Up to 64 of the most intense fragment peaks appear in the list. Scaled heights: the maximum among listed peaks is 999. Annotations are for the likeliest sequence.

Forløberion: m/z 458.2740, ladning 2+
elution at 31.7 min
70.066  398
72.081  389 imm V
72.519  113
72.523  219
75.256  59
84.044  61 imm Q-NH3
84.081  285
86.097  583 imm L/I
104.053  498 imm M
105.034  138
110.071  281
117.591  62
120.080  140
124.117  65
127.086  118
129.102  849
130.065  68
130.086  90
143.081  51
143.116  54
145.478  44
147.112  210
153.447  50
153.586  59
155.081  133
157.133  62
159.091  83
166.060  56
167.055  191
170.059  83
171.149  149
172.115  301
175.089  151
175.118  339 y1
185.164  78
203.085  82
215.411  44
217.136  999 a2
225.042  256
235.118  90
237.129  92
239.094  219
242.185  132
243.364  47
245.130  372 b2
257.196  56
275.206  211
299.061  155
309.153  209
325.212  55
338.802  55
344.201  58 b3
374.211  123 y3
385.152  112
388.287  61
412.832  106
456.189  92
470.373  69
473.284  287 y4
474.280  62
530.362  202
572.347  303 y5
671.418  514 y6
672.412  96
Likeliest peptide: MIVVVAQR (very high, 99%)
Calculated monoisotopic mass: 914.5372 Da | Matched intensity: 39% | Bond coverage: 5 of 7 | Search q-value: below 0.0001 | Stretches of unproven order: M1-I2, A6-Q7

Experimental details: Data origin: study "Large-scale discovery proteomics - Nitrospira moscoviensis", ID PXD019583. Biological source: Nitrospira moscoviensis. The sample: run type: fraction series; strain: M-1; genome: NZ_CP011801.1; material: cells; medium: NOB mineral salts medium with nitrite; setting: membrane bioreactor, steady state; extract: soluble protein fraction, high pH reversed-phase fractionated; fraction: high pH fraction 6. Proteolytic enzyme: trypsin. Spectrometer: Q Exactive.